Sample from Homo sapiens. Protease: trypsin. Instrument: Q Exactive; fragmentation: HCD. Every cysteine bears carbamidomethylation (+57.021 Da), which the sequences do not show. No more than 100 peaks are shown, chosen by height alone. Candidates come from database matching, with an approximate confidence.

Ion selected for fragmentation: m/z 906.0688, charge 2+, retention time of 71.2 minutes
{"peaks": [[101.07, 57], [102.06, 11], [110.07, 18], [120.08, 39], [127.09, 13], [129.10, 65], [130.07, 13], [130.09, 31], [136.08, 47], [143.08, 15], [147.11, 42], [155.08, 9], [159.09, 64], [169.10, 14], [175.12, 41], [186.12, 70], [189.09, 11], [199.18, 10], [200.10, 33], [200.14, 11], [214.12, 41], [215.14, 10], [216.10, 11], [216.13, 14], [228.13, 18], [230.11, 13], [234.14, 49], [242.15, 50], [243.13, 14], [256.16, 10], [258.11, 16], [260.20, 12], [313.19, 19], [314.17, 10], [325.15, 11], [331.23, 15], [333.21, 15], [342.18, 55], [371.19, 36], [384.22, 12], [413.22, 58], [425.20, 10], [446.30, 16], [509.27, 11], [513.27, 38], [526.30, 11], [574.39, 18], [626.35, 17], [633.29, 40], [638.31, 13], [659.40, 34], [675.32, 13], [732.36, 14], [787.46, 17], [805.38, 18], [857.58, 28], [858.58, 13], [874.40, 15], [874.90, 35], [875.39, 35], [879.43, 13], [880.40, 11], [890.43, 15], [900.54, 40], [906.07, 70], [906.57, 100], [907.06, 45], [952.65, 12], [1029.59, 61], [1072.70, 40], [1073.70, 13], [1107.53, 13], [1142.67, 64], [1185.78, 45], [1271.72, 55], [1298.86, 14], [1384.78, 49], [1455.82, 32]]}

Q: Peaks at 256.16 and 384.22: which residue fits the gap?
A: The gap equals 128.06 and corresponds to glutamine (Q), which has a residue mass of 128.06.

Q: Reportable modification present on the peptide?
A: The answer is no.

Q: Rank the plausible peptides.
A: AALQELLSKGLIKLVSK
Certainty: 99%

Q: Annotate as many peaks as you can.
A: 147.11 y1 +K, 234.14 y2 +S, 333.21 y3 +V, 446.30 y4 +L, 574.39 y5 +K, 857.58 y8 +GLI, 1072.70 y10 +SK, 1185.78 y11 +L, 1298.86 y12 +L, 143.08 b2 +AA, 256.16 b3 +L, 384.22 b4 +Q, 513.27 b5 +E, 626.35 b6 +L, 129.10 y1-H2O, 130.09 y1-NH3, 216.13 y2-H2O, 906.07 parent++, 313.19 ALQ internal, 371.19 LQE internal, 101.07 immonium Q, 102.06 immonium E, 858.58 y8 13C, 906.57 parent++ 13C, 1073.70 y10 13C

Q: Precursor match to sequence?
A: The m/z should be 906.0719 in theory, so the error is -3.4 ppm.

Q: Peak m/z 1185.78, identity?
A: mz=1185.78; ion=y11; description=the last 11 residues (LSKGLIKLVSK), charge 1+

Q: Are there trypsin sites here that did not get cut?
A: Yes; the enzyme missed 2, after K9 and K13.

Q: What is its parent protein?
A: Small ribosomal subunit protein eS25 (RPS25, P62851), residues 86 to 102.